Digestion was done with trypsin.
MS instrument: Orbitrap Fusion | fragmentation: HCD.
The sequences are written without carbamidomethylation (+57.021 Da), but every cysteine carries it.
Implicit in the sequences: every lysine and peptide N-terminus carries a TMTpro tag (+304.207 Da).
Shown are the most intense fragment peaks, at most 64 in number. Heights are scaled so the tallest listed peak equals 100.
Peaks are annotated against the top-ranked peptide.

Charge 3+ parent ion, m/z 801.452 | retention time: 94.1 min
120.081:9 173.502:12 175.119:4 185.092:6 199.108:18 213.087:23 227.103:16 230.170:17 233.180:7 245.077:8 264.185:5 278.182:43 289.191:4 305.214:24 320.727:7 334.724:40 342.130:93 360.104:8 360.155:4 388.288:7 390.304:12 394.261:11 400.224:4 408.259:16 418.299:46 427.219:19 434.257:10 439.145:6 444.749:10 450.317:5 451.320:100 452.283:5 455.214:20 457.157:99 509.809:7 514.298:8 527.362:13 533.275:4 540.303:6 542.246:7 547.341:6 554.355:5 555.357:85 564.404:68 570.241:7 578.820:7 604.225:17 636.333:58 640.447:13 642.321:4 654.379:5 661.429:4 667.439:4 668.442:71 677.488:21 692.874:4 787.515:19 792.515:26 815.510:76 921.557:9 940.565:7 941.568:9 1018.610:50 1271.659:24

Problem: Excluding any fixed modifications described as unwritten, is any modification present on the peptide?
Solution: No modification to report.

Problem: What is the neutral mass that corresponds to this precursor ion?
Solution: From (m/z − 1.00728) × 3 we get 2401.334 Da.

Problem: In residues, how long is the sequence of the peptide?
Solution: The peptide is 15 residues long.

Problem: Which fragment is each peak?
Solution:
y1 +K 451.320
y2 +L 564.404
y3 +I 677.488
y4 +D 792.515
y5 +E 921.557
y6 +P 1018.610
y6^2 509.809
b1 +L 418.299
b2 +H 555.357
b2^2 278.182
b3 +L 668.442
b3^2 334.724
b4 +F 815.510
b4^2 408.259
b6^2 +PD 514.298
b7^2 +E 578.820
b8 +D 1271.659
b8^2 636.333
b9^2 +I 692.874
a1 390.304
a2 527.362
a3 640.447
a4 787.515
int. PD-28 185.092
int. PE-28 199.108
int. PD 213.087
int. PE 227.103
int. DE 245.077
int. PDE 342.130
int. DED 360.104
int. FPD 360.155
int. EDIP 455.214
int. PDED 457.157
int. PDEDI 570.241
imm. F 120.081
intact tag 305.214

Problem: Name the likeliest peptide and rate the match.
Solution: LHLFPDEDIPEDILK
Certainty: secure, 99%